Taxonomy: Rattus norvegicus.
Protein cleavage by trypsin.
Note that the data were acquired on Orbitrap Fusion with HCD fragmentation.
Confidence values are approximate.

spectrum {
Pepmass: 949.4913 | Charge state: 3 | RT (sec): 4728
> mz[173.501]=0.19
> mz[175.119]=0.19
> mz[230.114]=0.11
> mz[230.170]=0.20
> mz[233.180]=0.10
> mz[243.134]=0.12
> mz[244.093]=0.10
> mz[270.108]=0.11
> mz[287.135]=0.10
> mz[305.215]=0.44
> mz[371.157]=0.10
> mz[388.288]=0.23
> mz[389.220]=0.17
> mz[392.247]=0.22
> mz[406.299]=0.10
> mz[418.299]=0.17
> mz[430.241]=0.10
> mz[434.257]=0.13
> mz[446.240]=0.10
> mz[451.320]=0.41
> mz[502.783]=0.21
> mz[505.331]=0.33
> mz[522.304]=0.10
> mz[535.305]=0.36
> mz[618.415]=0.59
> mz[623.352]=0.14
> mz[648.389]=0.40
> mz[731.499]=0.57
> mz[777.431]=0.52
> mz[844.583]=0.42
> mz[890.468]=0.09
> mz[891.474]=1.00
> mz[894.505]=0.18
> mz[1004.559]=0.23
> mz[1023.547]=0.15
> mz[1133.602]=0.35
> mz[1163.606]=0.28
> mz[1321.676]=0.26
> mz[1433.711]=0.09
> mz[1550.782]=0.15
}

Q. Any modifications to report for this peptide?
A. Yes, the peptide carries a TMTpro tag on the N-terminus and oxidation on M12.

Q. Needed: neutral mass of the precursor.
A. Take the m/z, subtract 1.00728, multiply what remains by 3, and you get 2845.452 Da.

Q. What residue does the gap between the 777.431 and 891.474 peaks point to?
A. The gap is 114.043, which matches asparagine (N), residue mass 114.043.

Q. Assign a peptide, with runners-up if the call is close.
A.
  [TMTpro]-TELENIEVTQGM[Oxidation]SAETAVTFLSR (probable)

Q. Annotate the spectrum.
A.
- y1, 175.119
- int. TQG, 287.135
- cleaved tag, 305.215
- y4, 522.304
- b2, 535.305
- y5, 623.352
- b3, 648.389
- b4, 777.431
- b5, 891.474
- y8, 894.505
- b6, 1004.559
- y9, 1023.547
- b7, 1133.602
- y11-18, 1163.606
- y13-64, 1321.676
- y15-64, 1550.782

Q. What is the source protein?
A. Neurobeachin (Nbea, A0A8I6AP41), residues 1404 to 1426.

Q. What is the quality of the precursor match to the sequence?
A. The calculated m/z comes out at 949.4853, for an error of +6.3 ppm.

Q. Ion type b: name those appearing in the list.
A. b2, b3, b4, b5, b6 and b7.

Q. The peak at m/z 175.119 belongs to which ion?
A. mz=175.119; ion=y1; description=the last residue (R), charge 1+